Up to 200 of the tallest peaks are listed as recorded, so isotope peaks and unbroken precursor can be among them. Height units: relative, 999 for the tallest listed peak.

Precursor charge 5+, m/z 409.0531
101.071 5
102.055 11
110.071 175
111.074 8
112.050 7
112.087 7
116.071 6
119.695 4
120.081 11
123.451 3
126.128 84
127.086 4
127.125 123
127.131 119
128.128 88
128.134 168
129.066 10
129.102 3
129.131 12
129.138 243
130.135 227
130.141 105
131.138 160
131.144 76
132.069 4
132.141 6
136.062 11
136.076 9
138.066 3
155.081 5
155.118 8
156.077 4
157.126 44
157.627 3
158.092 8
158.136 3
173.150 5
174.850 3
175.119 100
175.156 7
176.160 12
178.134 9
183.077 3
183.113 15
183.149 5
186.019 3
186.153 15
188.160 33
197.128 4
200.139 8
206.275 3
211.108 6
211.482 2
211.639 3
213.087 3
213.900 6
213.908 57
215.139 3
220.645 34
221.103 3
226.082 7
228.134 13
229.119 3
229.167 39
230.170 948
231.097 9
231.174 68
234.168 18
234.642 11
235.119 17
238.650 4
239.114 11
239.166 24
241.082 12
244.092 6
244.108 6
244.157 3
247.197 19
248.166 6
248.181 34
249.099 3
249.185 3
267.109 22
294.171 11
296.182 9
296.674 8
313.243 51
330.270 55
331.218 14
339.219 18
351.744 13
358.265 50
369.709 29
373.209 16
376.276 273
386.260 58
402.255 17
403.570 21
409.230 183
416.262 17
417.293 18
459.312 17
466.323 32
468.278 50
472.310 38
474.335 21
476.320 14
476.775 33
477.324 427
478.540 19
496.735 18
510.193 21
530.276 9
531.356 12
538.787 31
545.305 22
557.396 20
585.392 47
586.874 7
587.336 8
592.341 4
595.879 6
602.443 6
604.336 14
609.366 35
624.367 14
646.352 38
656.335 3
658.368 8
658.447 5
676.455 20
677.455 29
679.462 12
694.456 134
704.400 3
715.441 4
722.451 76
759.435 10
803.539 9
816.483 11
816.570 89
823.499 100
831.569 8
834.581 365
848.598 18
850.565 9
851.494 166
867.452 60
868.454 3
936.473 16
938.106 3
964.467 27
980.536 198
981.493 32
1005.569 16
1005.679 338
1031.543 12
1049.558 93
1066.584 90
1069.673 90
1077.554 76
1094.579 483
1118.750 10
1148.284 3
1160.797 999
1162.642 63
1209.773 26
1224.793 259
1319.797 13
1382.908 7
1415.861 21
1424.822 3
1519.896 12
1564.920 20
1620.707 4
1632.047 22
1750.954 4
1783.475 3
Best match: LNK[+229.1629]HEENLK[+229.1629]TK[+229.1629]
Conf.: high
Modified residues: a TMT 6/10/11-plex tag on K3, a TMT 6/10/11-plex tag on K9 and a TMT 6/10/11-plex tag on K11; Chemical formula: C82[13C]12H160N21[15N]3O25; Error: -0.4 ppm; Intensity explained: 59%; Bonds covered: 9 of 10; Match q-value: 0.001; Protein match: Large ribosomal subunit protein uL29 (RPL35, P42766); Position in protein: 95-105; Organism: Homo sapiens; Measured neutral mass: 2040.229 Da
Interpreted peaks: 376.276 is y1, 477.324 is y2, 239.166 is y2(2+), 834.581 is y3, 474.335 is y4(2+), 531.356 is y5(2+), 595.879 is y6(2+), 1319.797 is y7, 228.134 is b2, 585.392 is b3, 722.451 is b4, 851.494 is b5, 980.536 is b6, 1094.579 is b7, 604.336 is b8(2+), 1564.920 is b9, 358.265 is y1-H2O, 459.312 is y2-H2O, 816.570 is y3-H2O, 586.874 is y6-H2O(2+), 211.108 is b2-NH3, 1077.554 is b7-NH3, 538.787 is b7-H2O(2+), 200.139 is a2, 557.396 is a3, 694.456 is a4, 823.499 is a5, 1066.584 is a7, 510.193 is internal HEEN, 609.366 is internal NK[+229.1629]H, 624.367 is internal K[+229.1629]HE, 102.055 is imm(E), 110.071 is imm(H), 230.170 is intact tag, 126.128 is reporter, 127.125 is reporter, 127.131 is reporter, 128.128 is reporter, 128.134 is reporter, 129.131 is reporter, 129.138 is reporter, 130.135 is reporter, 130.141 is reporter, 131.138 is reporter, 131.144 is reporter, 111.074 is imm(H)+i, 132.141 is reporter+i, 231.174 is intact tag+i

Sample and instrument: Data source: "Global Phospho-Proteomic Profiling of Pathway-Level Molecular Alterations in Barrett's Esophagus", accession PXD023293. The sample is from Homo sapiens. Pilot study mapping proteome and phosphoproteome changes in Barrett's esophagus lesions versus paired adjacent normal squamous tissue and biopsies from non-Barrett's patients. Two cohorts of ten biopsies each (discovery, deeply fractionated; validation, shallow) were TMT-multiplexed, with phosphopeptide enrichment. Sample conditions: material: esophageal biopsy; multiplexed: Barrett's esophagus, paired adjacent normal and non-Barrett's control biopsies. Proteolysis: trypsin. The instrument used was Q Exactive HF-X. Fragment peaks have been charge-reduced to 1+ wherever their charge could be determined.